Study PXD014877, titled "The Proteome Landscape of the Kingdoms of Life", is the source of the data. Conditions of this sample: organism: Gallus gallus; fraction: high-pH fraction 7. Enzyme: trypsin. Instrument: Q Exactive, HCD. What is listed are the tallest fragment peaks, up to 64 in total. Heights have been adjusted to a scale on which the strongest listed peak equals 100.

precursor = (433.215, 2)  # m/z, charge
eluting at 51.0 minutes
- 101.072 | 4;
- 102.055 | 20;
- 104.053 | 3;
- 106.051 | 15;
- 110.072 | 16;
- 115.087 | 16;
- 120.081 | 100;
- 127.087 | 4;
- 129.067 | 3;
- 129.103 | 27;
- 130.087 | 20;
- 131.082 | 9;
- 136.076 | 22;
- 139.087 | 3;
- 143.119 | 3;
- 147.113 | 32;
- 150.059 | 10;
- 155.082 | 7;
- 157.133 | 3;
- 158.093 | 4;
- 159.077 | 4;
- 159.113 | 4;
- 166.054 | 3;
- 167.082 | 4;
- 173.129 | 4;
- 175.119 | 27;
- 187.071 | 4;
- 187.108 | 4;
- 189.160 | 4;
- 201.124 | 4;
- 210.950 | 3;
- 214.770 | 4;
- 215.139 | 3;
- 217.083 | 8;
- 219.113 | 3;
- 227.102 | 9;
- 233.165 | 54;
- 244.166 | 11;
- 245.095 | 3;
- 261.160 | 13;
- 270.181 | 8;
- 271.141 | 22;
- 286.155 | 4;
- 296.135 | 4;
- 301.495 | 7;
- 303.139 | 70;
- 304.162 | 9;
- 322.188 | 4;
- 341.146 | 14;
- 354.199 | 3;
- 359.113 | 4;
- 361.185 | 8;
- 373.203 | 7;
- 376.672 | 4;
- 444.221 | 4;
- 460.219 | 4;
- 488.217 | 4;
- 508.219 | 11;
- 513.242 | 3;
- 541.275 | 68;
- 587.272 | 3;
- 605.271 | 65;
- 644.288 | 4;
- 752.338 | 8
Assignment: IFPM(+15.99)GER
Reliability: 99%
PTMs: oxidation on M4; Elemental formula: C38H60N10O11S; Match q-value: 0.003; Measured neutral mass: 864.415 Da; Residues the ladder does not order: none
Fragment annotation: 102.055 -> imm E; 104.053 -> imm M; 120.081 -> imm F; 158.093 -> y1-17; 159.077 -> internal GE-28; 175.119 -> y1; 187.071 -> internal GE; 233.165 -> a2; 245.095 -> internal PM(+15.99); 261.160 -> b2; 271.141 -> y5-64^2; 303.139 -> y5^2; 304.162 -> y2; 361.185 -> y3; 376.672 -> y6^2; 444.221 -> y4-64; 508.219 -> y4; 541.275 -> y5-64; 605.271 -> y5; 752.338 -> y6